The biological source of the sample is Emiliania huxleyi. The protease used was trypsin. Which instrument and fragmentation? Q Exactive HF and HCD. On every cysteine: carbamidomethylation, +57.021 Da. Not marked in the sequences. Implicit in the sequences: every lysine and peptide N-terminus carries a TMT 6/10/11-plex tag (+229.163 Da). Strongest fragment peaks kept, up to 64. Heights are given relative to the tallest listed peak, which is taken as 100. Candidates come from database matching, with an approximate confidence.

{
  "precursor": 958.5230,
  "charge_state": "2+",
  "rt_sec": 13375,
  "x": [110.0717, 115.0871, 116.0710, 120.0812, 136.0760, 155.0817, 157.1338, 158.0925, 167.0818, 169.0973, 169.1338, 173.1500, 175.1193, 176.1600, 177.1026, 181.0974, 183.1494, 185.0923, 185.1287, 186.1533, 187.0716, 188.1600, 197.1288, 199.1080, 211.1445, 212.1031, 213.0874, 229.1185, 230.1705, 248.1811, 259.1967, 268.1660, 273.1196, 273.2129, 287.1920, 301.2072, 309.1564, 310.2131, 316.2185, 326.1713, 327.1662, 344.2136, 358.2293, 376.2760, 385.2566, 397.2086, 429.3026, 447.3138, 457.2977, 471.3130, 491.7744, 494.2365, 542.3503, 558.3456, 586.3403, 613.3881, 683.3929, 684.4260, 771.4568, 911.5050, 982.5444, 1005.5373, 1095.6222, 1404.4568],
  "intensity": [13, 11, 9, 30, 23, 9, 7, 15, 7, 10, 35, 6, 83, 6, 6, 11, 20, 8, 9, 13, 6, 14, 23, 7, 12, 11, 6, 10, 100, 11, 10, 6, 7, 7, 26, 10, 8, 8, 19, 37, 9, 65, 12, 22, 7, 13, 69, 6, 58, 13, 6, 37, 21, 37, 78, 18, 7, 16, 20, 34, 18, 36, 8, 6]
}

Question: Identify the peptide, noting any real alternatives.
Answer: GGLEPIDALVVEGFDR
P(correct): 99%
Runners-up: nothing close

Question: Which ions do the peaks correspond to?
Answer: 120.0812 (Imm-F), 157.1338 (internal-AL-CO), 158.0925 (y1-NH3), 175.1193 (y1), 183.1494 (internal-PI-CO), 185.1287 (internal-AL), 187.0716 (internal-DA), 211.1445 (internal-PI), 229.1185 (internal-ID), 230.1705 (intact tag), 259.1967 (a1), 273.1196 (y2-NH3), 287.1920 (b1), 316.2185 (a2), 326.1713 (internal-PID), 344.2136 (b2), 397.2086 (internal-GLEP), 429.3026 (a3), 457.2977 (b3), 494.2365 (y4), 558.3456 (a4), 586.3403 (b4), 683.3929 (b5), 911.5050 (b7), 982.5444 (b8), 1005.5373 (y9), 1095.6222 (b9)